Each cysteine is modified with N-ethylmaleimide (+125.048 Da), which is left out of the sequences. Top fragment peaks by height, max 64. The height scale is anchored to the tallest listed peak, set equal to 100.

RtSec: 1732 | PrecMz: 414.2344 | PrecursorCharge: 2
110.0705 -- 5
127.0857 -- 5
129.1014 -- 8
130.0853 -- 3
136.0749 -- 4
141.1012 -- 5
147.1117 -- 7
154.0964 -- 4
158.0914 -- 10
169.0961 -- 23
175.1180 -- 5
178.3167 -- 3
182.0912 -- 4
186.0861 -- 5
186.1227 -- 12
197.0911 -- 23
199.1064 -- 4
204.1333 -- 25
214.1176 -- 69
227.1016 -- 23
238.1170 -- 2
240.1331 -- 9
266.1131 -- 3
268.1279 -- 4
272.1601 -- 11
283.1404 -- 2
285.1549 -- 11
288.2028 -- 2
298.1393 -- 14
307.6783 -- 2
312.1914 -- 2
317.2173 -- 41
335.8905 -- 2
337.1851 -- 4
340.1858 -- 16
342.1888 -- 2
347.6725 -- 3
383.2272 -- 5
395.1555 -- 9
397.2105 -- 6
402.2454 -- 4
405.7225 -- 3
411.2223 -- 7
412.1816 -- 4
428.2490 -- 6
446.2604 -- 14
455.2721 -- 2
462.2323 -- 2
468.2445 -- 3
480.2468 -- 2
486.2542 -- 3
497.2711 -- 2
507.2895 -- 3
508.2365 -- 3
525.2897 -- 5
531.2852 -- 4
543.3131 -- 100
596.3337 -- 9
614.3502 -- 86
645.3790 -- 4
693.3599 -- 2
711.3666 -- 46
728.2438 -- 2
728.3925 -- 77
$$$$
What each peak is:
129.1014: y1-H2O
130.0853: y1-NH3
141.1012: internal AP-CO
147.1117: y1
158.0914: internal NA-CO
169.0961: internal AP
186.0861: internal NA
186.1227: a2
197.0911: b2-NH3
199.1064: internal PE-CO
204.1333: y2
214.1176: b2
227.1016: internal PE
268.1279: b3-NH3
272.1601: y5 2+
283.1404: internal NAP
285.1549: b3
298.1393: internal APE
307.6783: y6 2+
317.2173: y3
340.1858: internal PEI
397.2105: internal PEIG
405.7225: precursor-NH3 2+
411.2223: internal APEI
412.1816: internal NAPE
428.2490: y4-H2O
446.2604: y4
543.3131: y5
596.3337: y6-H2O
614.3502: y6
711.3666: y7-NH3
728.3925: y7
Candidate peptides:
- VNAPEIGK (prob. 0.99)
PTMs: none
Theoretical neutral mass: 826.4549 Da
Mass error: -0.7 ppm
Intensity explained: 85%
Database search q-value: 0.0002
Observed mass: 826.454 Da
Order not fixed by the main ion series: none

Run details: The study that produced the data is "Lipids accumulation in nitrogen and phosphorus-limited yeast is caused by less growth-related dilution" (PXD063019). Species listed for the study: Yarrowia lipolytica and Rhodotorula toruloides. Experimental condition: strain: IFO0880; material: cells; method: label-free data-dependent acquisition, Orbitrap Fusion Lumos. The protease used was trypsin. Precursor fragmentation: HCD.